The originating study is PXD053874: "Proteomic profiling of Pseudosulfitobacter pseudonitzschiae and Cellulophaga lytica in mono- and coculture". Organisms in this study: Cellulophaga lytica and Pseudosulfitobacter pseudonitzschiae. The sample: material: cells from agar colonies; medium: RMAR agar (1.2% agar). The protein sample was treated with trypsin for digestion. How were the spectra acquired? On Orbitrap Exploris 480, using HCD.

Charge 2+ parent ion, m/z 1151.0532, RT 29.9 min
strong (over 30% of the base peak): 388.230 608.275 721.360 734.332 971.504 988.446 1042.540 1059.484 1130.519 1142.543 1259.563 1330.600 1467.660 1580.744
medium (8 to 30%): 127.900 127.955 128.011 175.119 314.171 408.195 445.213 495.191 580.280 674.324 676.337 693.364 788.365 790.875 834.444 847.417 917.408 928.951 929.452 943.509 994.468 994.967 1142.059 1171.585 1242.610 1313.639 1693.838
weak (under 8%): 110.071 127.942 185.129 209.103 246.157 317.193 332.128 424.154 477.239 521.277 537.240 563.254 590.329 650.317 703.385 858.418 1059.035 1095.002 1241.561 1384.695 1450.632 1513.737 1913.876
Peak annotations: 175.119 = y1+ +R | 246.157 = y2+ +A | 317.193 = y3+ +A | 388.230 = y4+ +A | 674.324 = y7+ +GND | 788.365 = y8+ +N | 917.408 = y9+ +E | 988.446 = y10+ +A | 1059.484 = y11+ +A | 1130.519 = y12+ +A | 1259.563 = y13+ +E | 1330.600 = y14+ +A | 1467.660 = y15+ +H | 734.332 = y15++ | 1580.744 = y16+ +L | 790.875 = y16++ | 1693.838 = y17+ +L | 847.417 = y17++ | 928.951 = y18++ +Y | 994.468 = y19++ +M | 185.129 = b2+ +IA | 314.171 = b3+ +E | 445.213 = b4+ +M | 608.275 = b5+ +Y | 721.360 = b6+ +L | 834.444 = b7+ +L | 971.504 = b8+ +H | 1042.540 = b9+ +A | 1171.585 = b10+ +E | 1242.610 = b11+ +A | 1384.695 = b13+ +AA | 1513.737 = b14+ +E | 1913.876 = b18+ | 1241.561 = y13-H2O+ | 1450.632 = y15-NH3+ | 580.280 = a5+ | 693.364 = a6+ | 943.509 = a8+ | 1142.543 = precursor-NH3++ | 209.103 = internal HA | 332.128 = internal AEM | 408.195 = internal MYL | 424.154 = internal EMY | 495.191 = internal AEMY | 521.277 = internal MYLL | 537.240 = internal EMYL | 110.071 = Imm-H | 929.452 = y18++ 13C | 994.967 = y19++ 13C
Peptide call: IAEMYLLHAEAAAENGNDAAAR (very strong)
Elemental formula: C97H153N29O34S; Calculated mass: 2300.0855 Da; Precursor mass error: +2.7 ppm; Backbone bonds with an ion: 18 of 21; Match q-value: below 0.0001; From protein: RagB/SusD domain-containing protein (Celly_0666, F0RB99); Protein positions: 389-410; Measured neutral mass: 2300.092 Da; Order not shown by the fragments: I1-A2, G16-D18